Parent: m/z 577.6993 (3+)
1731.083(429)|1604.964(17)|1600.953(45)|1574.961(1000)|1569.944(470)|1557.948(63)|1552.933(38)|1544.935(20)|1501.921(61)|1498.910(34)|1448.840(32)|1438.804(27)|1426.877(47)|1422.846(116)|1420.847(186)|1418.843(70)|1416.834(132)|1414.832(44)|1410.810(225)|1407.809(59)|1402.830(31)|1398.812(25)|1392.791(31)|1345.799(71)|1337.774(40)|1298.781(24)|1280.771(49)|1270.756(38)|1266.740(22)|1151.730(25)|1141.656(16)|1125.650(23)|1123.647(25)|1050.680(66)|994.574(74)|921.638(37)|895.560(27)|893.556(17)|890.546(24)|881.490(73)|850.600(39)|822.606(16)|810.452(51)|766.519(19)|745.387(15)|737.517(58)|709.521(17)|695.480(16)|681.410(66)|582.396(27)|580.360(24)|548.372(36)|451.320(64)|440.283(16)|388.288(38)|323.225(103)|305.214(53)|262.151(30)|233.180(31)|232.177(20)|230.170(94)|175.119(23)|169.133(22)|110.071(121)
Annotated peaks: 451.320 (y_1 +K(+304.21)), 580.360 (y_2 +E), 681.410 (y_3 +T), 810.452 (y_4 +E), 881.490 (y_5 +A), 994.574 (y_6 +L), 737.517 (b_1 +(+304.21)-K(+304.21)), 850.600 (b_2 +L), 921.638 (b_3 +A), 1050.680 (b_4 +E), 1151.730 (b_5 +T), 1280.771 (b_6 +E), 709.521 (a_1), 822.606 (a_2), 1731.083 (precursor), 305.214 (tag ion)
Putative peptide: (+304.21)-K(+304.21)LAETEK(+304.21) (90%)
Modified residues: a TMTpro tag on the N-terminus, a TMTpro tag on K1 and a TMTpro tag on K7
Elemental formula: C59[13C]21H138N12[15N]6O22
Intensity explained: 24%
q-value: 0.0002
Precursor neutral mass: 1730.076 Da

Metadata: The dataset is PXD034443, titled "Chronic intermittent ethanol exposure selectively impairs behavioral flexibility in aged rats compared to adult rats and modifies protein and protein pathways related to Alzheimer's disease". Origin (species): Rattus norvegicus. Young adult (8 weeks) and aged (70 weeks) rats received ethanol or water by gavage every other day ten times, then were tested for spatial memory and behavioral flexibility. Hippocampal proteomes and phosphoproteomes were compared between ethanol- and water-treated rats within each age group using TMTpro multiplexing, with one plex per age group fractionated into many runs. The sample: material: hippocampus; time: young adult (8 weeks old at start); tmt mix: ethanol gavage and water gavage rats; fraction: 9. The sample was digested using trypsin. For these measurements the instrument was Q Exactive HF.